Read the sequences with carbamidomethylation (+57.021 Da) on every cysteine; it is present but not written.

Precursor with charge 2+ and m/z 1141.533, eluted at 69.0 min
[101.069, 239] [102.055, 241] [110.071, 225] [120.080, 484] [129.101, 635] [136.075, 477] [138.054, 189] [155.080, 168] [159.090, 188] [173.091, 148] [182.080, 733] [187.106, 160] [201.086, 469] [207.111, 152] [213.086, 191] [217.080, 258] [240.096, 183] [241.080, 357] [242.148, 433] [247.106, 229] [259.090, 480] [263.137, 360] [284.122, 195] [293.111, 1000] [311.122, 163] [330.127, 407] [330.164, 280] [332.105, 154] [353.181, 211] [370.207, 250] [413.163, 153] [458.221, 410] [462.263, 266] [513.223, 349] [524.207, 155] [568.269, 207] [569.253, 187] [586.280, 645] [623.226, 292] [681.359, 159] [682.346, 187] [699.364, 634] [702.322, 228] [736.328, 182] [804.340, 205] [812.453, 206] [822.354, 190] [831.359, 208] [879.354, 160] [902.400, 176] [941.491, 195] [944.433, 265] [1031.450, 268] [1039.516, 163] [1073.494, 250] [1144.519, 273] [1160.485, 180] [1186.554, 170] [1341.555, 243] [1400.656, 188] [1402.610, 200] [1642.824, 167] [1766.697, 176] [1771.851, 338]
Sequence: TDLQQILESEKDLEEAEEY
Probability correct: 0.99
Could also be: none close
Modified residues: none
Formula: C97H152N22O41
Calculated mass: 2281.0485 Da
Explained intensity: 41%
Bonds covered: 10 of 18
From protein: Tubulin-specific chaperone A (Tbca, P48428)
Protein's organism: Mus musculus
Peak assignments:
m/z 101.07: imm. Q
m/z 102.06: imm. E
m/z 136.08: imm. Y
m/z 182.08: y1
m/z 217.08: b2
m/z 293.11: y2-18
m/z 311.12: y2
m/z 330.13: int(EEA)
m/z 330.16: b3
m/z 370.21: int(LQQ)
m/z 458.22: b4
m/z 568.27: b5-18
m/z 569.25: b5-17
m/z 586.28: b5
m/z 681.36: b6-18
m/z 699.36: b6
m/z 812.45: b7
m/z 941.49: b8
m/z 1341.56: y11
m/z 1771.85: b15

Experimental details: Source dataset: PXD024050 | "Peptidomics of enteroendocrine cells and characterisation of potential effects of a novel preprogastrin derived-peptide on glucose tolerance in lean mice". Taxonomy: Mus musculus. Protease digestion: not performed. MS/MS acquired on Q Exactive.